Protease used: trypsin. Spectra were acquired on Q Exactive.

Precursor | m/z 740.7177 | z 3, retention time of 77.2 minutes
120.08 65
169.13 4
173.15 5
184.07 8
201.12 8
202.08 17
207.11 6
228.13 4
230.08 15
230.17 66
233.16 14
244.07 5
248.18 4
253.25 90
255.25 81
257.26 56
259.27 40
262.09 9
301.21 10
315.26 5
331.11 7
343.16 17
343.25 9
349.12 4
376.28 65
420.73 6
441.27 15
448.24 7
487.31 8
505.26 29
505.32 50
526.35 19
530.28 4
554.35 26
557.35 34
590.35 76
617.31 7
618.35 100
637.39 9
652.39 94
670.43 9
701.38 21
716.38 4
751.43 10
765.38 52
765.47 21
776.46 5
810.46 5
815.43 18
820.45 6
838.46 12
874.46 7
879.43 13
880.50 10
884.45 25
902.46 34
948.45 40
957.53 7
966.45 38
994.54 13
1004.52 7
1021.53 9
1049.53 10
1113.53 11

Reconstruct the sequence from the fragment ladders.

The precursor's neutral mass is 2219.131 Da, given m/z 740.7177 and charge 3+.

Beginning at water plus a proton (19.018), read the y ions from the C-terminus:
y1 376.28: +357.26 = K(+229.16)
y2 505.32: +129.04 = E
y3 652.39: +147.07 = F
y4 765.47: +113.08 = L/I
y5 880.50: +115.03 = D
y6 994.54: +114.04 = N
What is left from the last y ion to MH+: 1225.60 = a gap of unknown composition

The b series is read from the N-terminus and starts from a proton (1.007):
b1 301.21: +300.20 = A with the terminal +229.16
b2 448.24: +147.03 = M(+15.99)
b3 505.26: +57.02 = G
b4 618.35: +113.09 = L/I
b5 765.38: +147.03 = M(+15.99)
b6 879.43: +114.05 = N
b7 966.45: +87.02 = S
b8 1113.53: +147.08 = F

Across the two ladders, b 1113.53 to the complement of y 994.54: 113.08 = L/I

The spectrum matches (tmt)-AM(ox)GIM(ox)NSFINDIFEK(tmt), whose calculated mass is 2219.137 Da. The ladders do not distinguish L from I.

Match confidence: 0.99
Assignments: 376.28 -> y1, 505.32 -> y2, 652.39 -> y3, 765.47 -> y4, 880.50 -> y5, 994.54 -> y6, 301.21 -> b1, 448.24 -> b2, 505.26 -> b3, 618.35 -> b4, 765.38 -> b5, 879.43 -> b6, 966.45 -> b7, 1113.53 -> b8, 487.31 -> y2-18, 441.27 -> b3-64, 554.35 -> b4-64, 701.38 -> b5-64, 815.43 -> b6-64, 902.46 -> b7-64, 948.45 -> b7-18, 1049.53 -> b8-64, 590.35 -> a4, 184.07 -> int(NS-18), 202.08 -> int(NS), 228.13 -> int(IN), 230.08 -> int(ND), 262.09 -> int(M(ox)N), 331.11 -> int(M(ox)NS-18), 343.16 -> int(IND), 349.12 -> int(M(ox)NS), 120.08 -> imm F, 230.17 -> cleaved tag